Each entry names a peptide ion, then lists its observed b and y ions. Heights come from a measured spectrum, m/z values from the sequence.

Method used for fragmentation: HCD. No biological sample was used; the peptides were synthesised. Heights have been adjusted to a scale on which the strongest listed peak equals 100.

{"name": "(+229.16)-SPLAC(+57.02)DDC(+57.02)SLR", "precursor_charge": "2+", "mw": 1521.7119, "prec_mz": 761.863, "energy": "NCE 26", "mz_values": [175.119, 288.203, 317.202, 527.339, 535.266, 598.376, 603.766, 650.293, 758.407, 765.320, 873.434, 925.350, 988.461, 996.387, 1109.471, 1148.491, 1206.524, 1235.523, 1348.607], "intensity_values": [32, 5, 96, 17, 86, 18, 25, 61, 7, 4, 47, 13, 73, 20, 5, 7, 100, 10, 15], "assignment": ["y1+", "y2+", "b1+", "b3+", "y4+", "b4+", "y10++", "y5+", "b5+", "y6+", "b6+", "y7+", "b7+", "y8+", "y9+", "b8+", "y10+", "b9+", "b10+"]}

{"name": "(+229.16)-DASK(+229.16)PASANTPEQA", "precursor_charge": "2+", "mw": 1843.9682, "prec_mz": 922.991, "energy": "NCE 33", "mz_values": [218.114, 345.197, 347.156, 416.234, 444.209, 503.266, 545.257, 558.327, 593.845, 650.867, 701.391, 749.917, 814.438, 860.524, 878.468, 985.458, 1028.614, 1115.646, 1186.683, 1300.726, 1401.774, 1500.786, 1627.869], "intensity_values": [29, 23, 4, 6, 58, 6, 9, 19, 21, 86, 100, 4, 54, 44, 38, 8, 8, 8, 8, 22, 17, 3, 3], "assignment": ["y2+", "b1+", "y3+", "b2+", "y4+", "b3+", "y5+", "b7++", "b8++", "b9++", "b10++", "b11++", "b12++", "b4+", "b13++", "y10+", "b6+", "b7+", "b8+", "b9+", "b10+", "y13+", "b12+"]}

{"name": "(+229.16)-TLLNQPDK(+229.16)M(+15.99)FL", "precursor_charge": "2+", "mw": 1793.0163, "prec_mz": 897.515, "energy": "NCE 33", "mz_values": [331.218, 444.302, 557.386, 671.429, 684.916, 758.434, 783.464, 799.488, 831.968, 995.543, 1011.567, 1123.602, 1237.645, 1350.729, 1463.813], "intensity_values": [81, 99, 85, 77, 50, 24, 39, 100, 16, 41, 65, 6, 15, 7, 6], "assignment": ["b1+", "b2+", "b3+", "b4+", "b8++", "b9++", "y4+", "b5+", "b10++", "y6+", "b7+", "y7+", "y8+", "y9+", "y10+"]}

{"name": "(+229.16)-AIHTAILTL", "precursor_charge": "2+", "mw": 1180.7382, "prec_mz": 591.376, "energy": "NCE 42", "mz_values": [132.102, 233.150, 301.207, 326.703, 362.221, 414.291, 418.763, 551.350, 652.398, 723.435, 836.519], "intensity_values": [3, 12, 13, 100, 61, 39, 6, 19, 9, 12, 3], "assignment": ["y1+", "y2+", "b1+", "b4++", "b5++", "b2+", "b6++", "b3+", "b4+", "b5+", "b6+"]}

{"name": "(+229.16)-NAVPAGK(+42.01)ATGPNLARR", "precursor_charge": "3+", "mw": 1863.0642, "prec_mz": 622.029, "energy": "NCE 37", "mz_values": [166.114, 175.119, 258.174, 331.220, 344.213, 363.722, 392.233, 415.250, 442.757, 455.271, 478.275, 514.319, 541.314, 563.328, 591.839, 611.371, 627.357, 675.884, 682.409, 725.418, 726.437, 739.430, 760.936, 767.433, 783.458, 845.484, 884.506, 909.536, 955.543, 980.573, 1350.760], "intensity_values": [2, 41, 3, 7, 13, 8, 12, 40, 9, 10, 9, 100, 3, 8, 8, 5, 8, 49, 14, 9, 9, 16, 15, 10, 8, 19, 11, 11, 5, 5, 6], "assignment": ["y2++", "y1+", "y4++", "y2+", "b1+", "y6++", "y7++", "b2+", "y8++", "b7++", "y9++", "b3+", "b9++", "y10++", "y11++", "b4+", "y12++", "y13++", "b5+", "y14++", "y6+", "b6+", "y15++", "b14++", "y7+", "b15++", "y8+", "b7+", "y9+", "b8+", "y13+"]}